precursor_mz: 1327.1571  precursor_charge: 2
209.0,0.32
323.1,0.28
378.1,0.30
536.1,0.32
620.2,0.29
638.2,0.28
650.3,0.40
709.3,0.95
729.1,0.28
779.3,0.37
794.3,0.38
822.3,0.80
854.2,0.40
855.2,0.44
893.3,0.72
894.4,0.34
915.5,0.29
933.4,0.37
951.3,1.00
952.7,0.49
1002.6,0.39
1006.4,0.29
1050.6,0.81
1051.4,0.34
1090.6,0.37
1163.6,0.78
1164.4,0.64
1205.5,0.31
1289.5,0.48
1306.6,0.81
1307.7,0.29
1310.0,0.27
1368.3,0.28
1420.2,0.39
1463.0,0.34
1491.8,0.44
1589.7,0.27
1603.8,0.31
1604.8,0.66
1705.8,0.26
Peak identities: 209.0 (b2); 323.1 (b3); 378.1 (y4); 536.1 (y6); 620.2 (b6-H2O); 638.2 (b6); 650.3 (y7); 709.3 (b7); 779.3 (y8); 794.3 (a8); 822.3 (b8); 893.3 (y9); 894.4 (y9 iso1); 933.4 (b9-H2O); 951.3 (b9); 1002.6 (b19^2); 1006.4 (y10); 1050.6 (b10); 1051.4 (b10 iso1); 1163.6 (b11); 1164.4 (b11 iso1); 1205.5 (y12); 1306.6 (y13); 1307.7 (y13 iso1); 1603.8 (y16)
Top candidate: AHNEADALEVLALTQAINENASGSSK
Confidence: 99%
Not ruled out: none
Mods: none | Formula: C110H181N33O43 | Calculated monoisotopic mass: 2652.2991 Da | Share of listed intensity explained: 68% | Bond coverage: 16 of 25 | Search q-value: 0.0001 | Precursor neutral mass: 2652.300 Da | Order not fixed by the main ion series: A1-H2, E4-D6, A12-L13, Q15-A16, A21-S22, G23-K26

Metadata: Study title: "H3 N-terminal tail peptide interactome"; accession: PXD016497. Sampled organism(s): Xenopus laevis. Streptavidin beads carrying biotinylated H3.3 tail peptides incubated with interphase or mitotic egg extracts, washed, on-bead trypsin/LysC digestion, C18 StageTip desalting; RSLCnano nanoLC coupled to an Orbitrap Fusion Tribrid; Sequest HF search (Proteome Discoverer). Protease used: trypsin. Note that fragmentation was by HCD. MS2 resolution: low (0.5 m/z tolerance).